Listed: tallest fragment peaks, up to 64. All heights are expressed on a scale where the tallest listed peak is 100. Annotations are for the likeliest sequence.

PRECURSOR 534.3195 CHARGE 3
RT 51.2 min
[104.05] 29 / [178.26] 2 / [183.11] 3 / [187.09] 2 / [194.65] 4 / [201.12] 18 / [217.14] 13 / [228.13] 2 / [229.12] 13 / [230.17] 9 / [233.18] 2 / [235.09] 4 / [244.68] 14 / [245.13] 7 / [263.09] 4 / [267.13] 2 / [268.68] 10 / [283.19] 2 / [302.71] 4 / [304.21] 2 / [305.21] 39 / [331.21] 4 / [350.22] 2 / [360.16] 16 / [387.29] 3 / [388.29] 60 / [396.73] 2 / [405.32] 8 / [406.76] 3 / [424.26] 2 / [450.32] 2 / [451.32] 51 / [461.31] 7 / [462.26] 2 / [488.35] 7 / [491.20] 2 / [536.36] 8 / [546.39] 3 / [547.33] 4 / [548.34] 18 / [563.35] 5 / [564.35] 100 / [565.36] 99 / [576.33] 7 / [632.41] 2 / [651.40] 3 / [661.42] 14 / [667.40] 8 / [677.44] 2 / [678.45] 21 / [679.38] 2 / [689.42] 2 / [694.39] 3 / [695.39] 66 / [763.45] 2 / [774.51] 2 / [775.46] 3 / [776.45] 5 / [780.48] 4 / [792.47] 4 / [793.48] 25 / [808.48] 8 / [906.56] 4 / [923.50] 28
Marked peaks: 451.32 is y1 +K[TMTpro], 565.36 is y2 +N, 283.19 is y2(2+), 678.45 is y3 +L, 793.48 is y4 +D, 906.56 is y5 +L, 564.35 is b2 +[TMTpro]-KM, 695.39 is b3 +M, 808.48 is b4 +L, 923.50 is b5 +D, 462.26 is b5(2+), 548.34 is y2-NH3, 661.42 is y3-NH3, 331.21 is y3-NH3(2+), 775.46 is y4-H2O, 776.45 is y4-NH3, 547.33 is b2-NH3, 405.32 is a1, 536.36 is a2, 667.40 is a3, 780.48 is a4, 201.12 is internal LD-CO, 217.14 is internal ML-CO, 228.13 is internal LN, 229.12 is internal LD, 235.09 is internal MM-CO, 245.13 is internal ML, 263.09 is internal MM, 360.16 is internal MLD, 491.20 is internal MMLD, 104.05 is immonium M, 305.21 is whole tag
Top candidate: [TMTpro]-KMMLDLNK[TMTpro] - possible, 50%; or K[TMTpro]MMLDLNK[TMTpro] - possible, 40%
The site of the modification is ambiguous.
From protein: Trifunctional enzyme subunit beta, mitochondrial (Hadhb, Q99JY0)
Neutral mass: 1599.937 Da

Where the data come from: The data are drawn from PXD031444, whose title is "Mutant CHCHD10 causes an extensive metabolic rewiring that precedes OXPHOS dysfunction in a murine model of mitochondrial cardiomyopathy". Biological source: Mus musculus. Experimental condition: material: heart. Protease for the digest: trypsin. Tandem mass spectra were obtained on Orbitrap Fusion Lumos by means of HCD fragmentation.